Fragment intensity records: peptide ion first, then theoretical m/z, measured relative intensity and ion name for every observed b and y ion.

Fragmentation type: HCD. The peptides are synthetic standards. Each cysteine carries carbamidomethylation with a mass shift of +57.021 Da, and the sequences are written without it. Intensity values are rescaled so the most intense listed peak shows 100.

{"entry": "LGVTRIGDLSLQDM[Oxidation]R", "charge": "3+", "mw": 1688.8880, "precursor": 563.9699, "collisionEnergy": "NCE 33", "moz": [171.113, 175.119, 270.181, 283.124, 322.154, 339.666, 371.229, 383.182, 406.735, 437.181, 463.277, 506.793, 527.330, 563.335, 565.240, 640.414, 660.340, 678.324, 697.436, 710.864, 760.398, 765.356, 788.909, 812.462, 878.440, 925.547, 1012.579, 1050.488, 1125.663], "int": [22, 16, 4, 6, 28, 9, 4, 2, 8, 36, 2, 5, 8, 25, 77, 3, 5, 31, 3, 33, 33, 25, 100, 74, 9, 18, 35, 3, 4], "label": ["b2", "y1", "b3", "y4++", "y2", "y5++", "b4", "y6++", "b8++", "y3", "b9++", "b10++", "b5", "b11++", "y4", "b6", "y11++", "y5", "b7", "y12++", "y13++", "y6", "y14++", "b8", "y7", "b9", "b10", "y9", "b11"]}

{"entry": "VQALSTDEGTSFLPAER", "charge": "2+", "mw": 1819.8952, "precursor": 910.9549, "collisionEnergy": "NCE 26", "moz": [175.119, 228.134, 299.171, 304.162, 375.199, 412.255, 472.251, 499.287, 585.336, 715.362, 732.404, 761.873, 797.391, 819.436, 844.405, 861.421, 920.484, 977.505, 1106.548, 1221.575, 1236.574, 1322.622, 1349.658, 1409.654, 1522.738, 1593.776], "int": [6, 52, 81, 4, 3, 18, 100, 5, 23, 4, 11, 2, 3, 22, 5, 2, 10, 41, 25, 29, 3, 39, 6, 93, 28, 42], "label": ["y1", "b2", "b3", "y2", "y3", "b4", "y4", "b5", "y5", "b7", "y6", "y14++", "y15++", "y7", "b8", "y16++", "y8", "y9", "y10", "y11", "b12", "y12", "b13", "y13", "y14", "y15"]}

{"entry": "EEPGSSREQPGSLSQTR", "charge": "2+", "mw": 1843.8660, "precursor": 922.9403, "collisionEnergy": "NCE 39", "moz": [175.119, 259.092, 276.167, 491.257, 604.341, 629.829, 673.345, 743.332, 748.395, 793.898, 845.448, 858.419, 872.374, 973.506, 1000.433, 1102.549, 1241.539, 1441.655, 1670.762], "int": [33, 9, 9, 8, 5, 3, 5, 8, 5, 100, 74, 21, 5, 20, 8, 16, 5, 4, 4], "label": ["y1", "b2", "y2", "y4", "y5", "y11++", "y12++", "b7", "y7", "y15++", "y8", "y16++", "b8", "y9", "b9", "y10", "b12", "b14", "b16"]}

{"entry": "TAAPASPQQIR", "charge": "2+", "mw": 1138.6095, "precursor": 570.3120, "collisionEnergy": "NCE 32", "moz": [173.092, 175.119, 244.129, 288.203, 321.190, 341.182, 364.706, 412.219, 416.262, 448.751, 484.270, 499.251, 544.320, 596.304, 641.373, 728.405, 799.442, 896.495, 967.532], "int": [63, 7, 19, 3, 9, 3, 10, 3, 3, 100, 22, 1, 20, 3, 57, 51, 34, 85, 12], "label": ["b2", "y1", "b3", "y2", "y5++", "b4", "y6++", "b5", "y3", "y8++", "y9++", "b6", "y4", "b7", "y5", "y6", "y7", "y8", "y9"]}

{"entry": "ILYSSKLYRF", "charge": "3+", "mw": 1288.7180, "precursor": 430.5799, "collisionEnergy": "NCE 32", "moz": [166.086, 227.175, 322.187, 363.719, 407.235, 450.751, 485.251, 532.282, 588.824, 598.335, 726.430, 813.462, 900.494, 1063.557], "int": [18, 12, 6, 13, 20, 54, 38, 64, 25, 80, 29, 54, 100, 13], "label": ["y1", "b2", "y2", "y5++", "y6++", "y7++", "y3", "y8++", "y9++", "y4", "y5", "y6", "y7", "y8"]}